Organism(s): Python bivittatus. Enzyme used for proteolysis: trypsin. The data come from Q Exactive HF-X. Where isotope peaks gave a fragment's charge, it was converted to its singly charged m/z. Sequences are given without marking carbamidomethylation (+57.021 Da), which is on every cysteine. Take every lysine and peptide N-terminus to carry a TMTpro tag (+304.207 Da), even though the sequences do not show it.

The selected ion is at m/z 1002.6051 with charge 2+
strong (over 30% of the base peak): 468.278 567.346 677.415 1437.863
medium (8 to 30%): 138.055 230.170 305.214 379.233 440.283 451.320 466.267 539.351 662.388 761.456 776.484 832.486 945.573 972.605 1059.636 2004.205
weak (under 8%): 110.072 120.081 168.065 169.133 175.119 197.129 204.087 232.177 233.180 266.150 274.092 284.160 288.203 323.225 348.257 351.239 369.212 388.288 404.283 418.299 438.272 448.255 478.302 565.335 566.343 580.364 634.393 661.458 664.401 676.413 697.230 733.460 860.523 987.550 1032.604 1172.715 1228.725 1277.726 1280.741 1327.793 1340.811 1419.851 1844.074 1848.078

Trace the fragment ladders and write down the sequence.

Precursor: m/z 1002.6051; charge: 2+; neutral mass: 2003.196 Da.

The y series is read from the C-terminus and starts from water plus a proton (19.018):
y1 451.320: +432.302 = K(+304.21)
y2 580.364: +129.044 = E
y3 677.415: +97.051 = P
y4 776.484: +99.069 = V
y6 972.605: +196.121 = a gap consistent with P + V
y7 1059.636: +87.031 = S
y8 1172.715: +113.079 = L/I
y10 1340.811: +168.096 = a gap consistent with A + P
y11 1437.863: +97.052 = P
The gap from the last y ion to the whole peptide (MH+) is 566.34, which corresponds to a gap consistent with V + Y, after taking off the terminal +304.21

b series from the N-terminal end, starting value H+ (1.007):
b1 468.278: +467.271 = Y with the terminal +304.21
b2 567.346: +99.068 = V
b3 664.401: +97.055 = P
b4 761.456: +97.055 = P
b5 832.486: +71.030 = A
b6 945.573: +113.087 = L/I
b7 1032.604: +87.031 = S
b9 1228.725: +196.121 = a gap consistent with P + V
b10 1327.793: +99.068 = V
What is left from the last b ion to MH+ less water: 658.40 = unidentified residues

So far the sequence reads YVPPALS(196.121 Da)VPEK, with masses in place of the unread parts. Each L may be isoleucine.

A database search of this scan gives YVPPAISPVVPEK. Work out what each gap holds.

Gap 196.121 -> PV (196.121)
Whole peptide: calculated 2003.195 Da, measured 2003.196.

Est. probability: 99%
Annotation:
internal VP-CO 169.133
internal VP 197.129
internal PPA 266.150
internal SPV 284.160
cleaved tag 305.214
internal PAIS 369.212
internal PPAI 379.233
a1 440.283
y1 451.320
internal PPAIS 466.267
b1 468.278
a2 539.351
internal PAISPV 565.335
b2 567.346
y2 580.364
b3 664.401
y3 677.415
a4 733.460
b4 761.456
y4 776.484
b5 832.486
b6 945.573
y6 972.605
b7 1032.604
y7 1059.636
y8 1172.715
b9 1228.725
b10 1327.793
y10 1340.811
y11-H2O 1419.851
y11 1437.863
parent 2004.205